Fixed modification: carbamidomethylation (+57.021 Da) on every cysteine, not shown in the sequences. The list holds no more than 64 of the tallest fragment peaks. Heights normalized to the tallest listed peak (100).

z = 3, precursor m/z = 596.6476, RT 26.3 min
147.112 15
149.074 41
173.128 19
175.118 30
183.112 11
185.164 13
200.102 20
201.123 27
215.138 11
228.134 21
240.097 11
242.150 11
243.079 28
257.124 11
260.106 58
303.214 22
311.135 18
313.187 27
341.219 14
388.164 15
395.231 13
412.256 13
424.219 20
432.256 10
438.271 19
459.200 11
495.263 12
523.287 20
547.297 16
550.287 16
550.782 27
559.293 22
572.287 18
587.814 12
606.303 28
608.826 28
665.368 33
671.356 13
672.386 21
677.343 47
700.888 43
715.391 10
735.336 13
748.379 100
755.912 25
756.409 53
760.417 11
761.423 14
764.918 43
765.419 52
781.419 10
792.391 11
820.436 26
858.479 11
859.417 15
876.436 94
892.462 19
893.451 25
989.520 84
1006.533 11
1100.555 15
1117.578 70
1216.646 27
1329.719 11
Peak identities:
175.118: y1 +R
989.520: y8
495.263: y8++
1216.646: y10 +RA
608.826: y10++
1329.719: y11 +L
665.368: y11++
201.123: b2 +SL
459.200: b4 +EE
572.287: b5 +L
183.112: b2-H2O
781.419: b7-H2O
173.128: a2
Possible identities:
- SLEELRALESEARER, 0.90
Modified residues: none; Formula: C73H126N24O28; Calculated mass: 1786.9173 Da; Mass error: +2.0 ppm; Intensity explained: 20%; Protein: Lysine-specific demethylase 5C (KDM5C, P41229)

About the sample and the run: Organism(s): Homo sapiens. Recorded for this sample: strain: HEK-293T; material: cells; genotype: Flag-CDK4 overexpression; treatment: anti-Flag immunoprecipitation; time: 48 h after transfection; extract: Flag M2-agarose pull-down, SDS-PAGE. Digestion enzyme: trypsin. Fragmentation by HCD; spectra measured on Orbitrap Fusion Lumos.